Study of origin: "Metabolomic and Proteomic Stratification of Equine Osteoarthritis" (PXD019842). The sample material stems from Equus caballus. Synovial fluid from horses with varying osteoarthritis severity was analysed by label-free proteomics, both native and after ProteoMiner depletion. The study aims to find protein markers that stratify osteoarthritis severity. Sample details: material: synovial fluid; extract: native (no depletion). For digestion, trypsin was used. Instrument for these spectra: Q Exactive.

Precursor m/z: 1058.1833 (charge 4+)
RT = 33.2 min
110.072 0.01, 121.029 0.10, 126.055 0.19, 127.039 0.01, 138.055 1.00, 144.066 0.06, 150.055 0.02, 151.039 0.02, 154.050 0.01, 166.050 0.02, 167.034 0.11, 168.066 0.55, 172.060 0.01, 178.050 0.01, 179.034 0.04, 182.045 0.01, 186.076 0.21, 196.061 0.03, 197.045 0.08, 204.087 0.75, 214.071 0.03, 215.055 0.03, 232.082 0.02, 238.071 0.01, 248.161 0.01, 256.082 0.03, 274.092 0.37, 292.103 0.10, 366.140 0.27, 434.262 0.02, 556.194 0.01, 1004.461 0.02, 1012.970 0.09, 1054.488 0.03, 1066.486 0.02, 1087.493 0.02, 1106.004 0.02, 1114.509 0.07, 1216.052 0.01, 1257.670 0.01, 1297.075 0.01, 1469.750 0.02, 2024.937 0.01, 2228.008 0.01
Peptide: N[Glycan:HexNAc4Hex5NeuAc2]GSHC[Carbamidomethyl]PDKFC[Carbamidomethyl]LFQSVTK - 90%
Modified residues: an N-glycan of composition HexNAc4Hex5NeuAc2 on N1, carbamidomethylation on C5 and carbamidomethylation on C10; Elemental formula: C171H269N31O88S2; Calculated monoisotopic mass: 4228.6969 Da; Precursor mass error: +1.7 ppm; Intensity explained: 80%; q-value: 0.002; Protein: Transferrin (O97971); Protein positions: 6-22; Taxon: Equus caballus; Observed mass: 4228.704 Da; Order not fixed by the main ion series: N1-C5, P6-D7, K8-Q13, S14-V15, T16-K17
Assignments: [(248.161, "y2"), (434.262, "y4"), (1257.670, "y10"), (1469.750, "y12"), (556.194, "b5"), (138.055, "HexNAc fragment oxonium"), (144.066, "HexNAc fragment oxonium"), (168.066, "HexNAc-2H2O oxonium"), (186.076, "HexNAc-H2O oxonium"), (204.087, "HexNAc oxonium"), (274.092, "NeuAc-H2O oxonium"), (292.103, "NeuAc oxonium"), (366.140, "HexHexNAc oxonium"), (1012.970, "Y0++"), (1114.509, "Y1++"), (1216.052, "Y2++"), (1297.075, "Y3++"), (2024.937, "Y0"), (2228.008, "Y1"), (110.072, "imm(H)")]